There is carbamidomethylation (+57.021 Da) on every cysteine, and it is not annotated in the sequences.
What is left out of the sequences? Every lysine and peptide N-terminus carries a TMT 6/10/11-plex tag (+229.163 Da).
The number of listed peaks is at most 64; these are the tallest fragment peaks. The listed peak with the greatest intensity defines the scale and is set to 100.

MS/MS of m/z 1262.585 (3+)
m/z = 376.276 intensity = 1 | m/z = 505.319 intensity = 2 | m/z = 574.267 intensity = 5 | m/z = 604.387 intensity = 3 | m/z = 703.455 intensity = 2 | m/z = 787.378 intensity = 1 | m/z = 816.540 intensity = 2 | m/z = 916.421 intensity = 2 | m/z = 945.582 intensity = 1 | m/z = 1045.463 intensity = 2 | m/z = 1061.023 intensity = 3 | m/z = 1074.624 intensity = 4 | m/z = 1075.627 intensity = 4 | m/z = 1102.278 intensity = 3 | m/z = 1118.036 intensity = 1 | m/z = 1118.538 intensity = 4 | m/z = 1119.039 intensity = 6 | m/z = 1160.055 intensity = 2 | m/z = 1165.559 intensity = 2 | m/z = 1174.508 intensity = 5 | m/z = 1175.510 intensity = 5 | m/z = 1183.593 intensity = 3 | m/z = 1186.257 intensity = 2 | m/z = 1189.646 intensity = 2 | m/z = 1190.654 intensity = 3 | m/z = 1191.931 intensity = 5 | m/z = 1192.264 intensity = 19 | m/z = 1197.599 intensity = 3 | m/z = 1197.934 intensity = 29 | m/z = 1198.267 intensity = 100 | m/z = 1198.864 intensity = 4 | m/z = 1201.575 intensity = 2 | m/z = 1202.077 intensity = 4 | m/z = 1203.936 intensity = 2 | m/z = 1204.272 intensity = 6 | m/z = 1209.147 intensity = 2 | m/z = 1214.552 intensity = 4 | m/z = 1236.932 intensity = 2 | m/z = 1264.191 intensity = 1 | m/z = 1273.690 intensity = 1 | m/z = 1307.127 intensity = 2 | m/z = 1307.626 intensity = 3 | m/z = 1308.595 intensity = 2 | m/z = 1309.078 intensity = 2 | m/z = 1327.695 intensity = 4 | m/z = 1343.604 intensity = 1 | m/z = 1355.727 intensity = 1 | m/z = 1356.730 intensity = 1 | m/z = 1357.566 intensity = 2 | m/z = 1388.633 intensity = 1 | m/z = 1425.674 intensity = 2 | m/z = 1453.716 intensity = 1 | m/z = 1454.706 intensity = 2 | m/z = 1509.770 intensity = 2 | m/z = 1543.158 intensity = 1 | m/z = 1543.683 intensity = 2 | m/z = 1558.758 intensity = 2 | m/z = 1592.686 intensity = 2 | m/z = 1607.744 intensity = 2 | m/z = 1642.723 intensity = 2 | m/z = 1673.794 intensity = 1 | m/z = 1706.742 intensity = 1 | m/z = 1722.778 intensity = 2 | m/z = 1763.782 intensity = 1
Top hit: DNDNVEEEPACFLKDT[Phospho]T[Phospho]DEELVVEK (prob. 0.90)
Molecular formula: C147[13C]12H254N33[15N]3O63P2S
Share of listed intensity explained: 15%
Backbone bonds with an ion: 14 of 24
Species: Plasmodium falciparum
Observed mass: 3784.733 Da
Stretches of unproven order: D1-D3, N4-V5, P9-D15
Identified fragments:
376.276	y1+
505.319	y2+
574.267	b3+
604.387	y3+
703.455	y4+
787.378	b5+
816.540	y5+
916.421	b6+
945.582	y6+
1045.463	b7+
1074.624	y7+
1075.627	y7+ 13C
1118.036	b15++
1174.508	b8+
1175.510	b8+ 13C
1189.646	y8+
1190.654	y8+ 13C

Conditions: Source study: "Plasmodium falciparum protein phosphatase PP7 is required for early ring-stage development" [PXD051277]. The sample material stems from Plasmodium falciparum 3D7. Experimental condition: strain: 3D7 DiCre PP7-HA:loxP; material: schizonts (saponin-lysed parasite pellet); medium: RPMI 1640 with Albumax II in human erythrocytes; extract: SMOAC phosphopeptide enrichment, basic reversed-phase fractionation; tmt channels: vehicle (DMSO) vs rapamycin-induced PP7 disruption, 5 each; fraction: fraction 4. The protease used was trypsin. Precursors were fragmented using CID; instrument: Orbitrap Eclipse.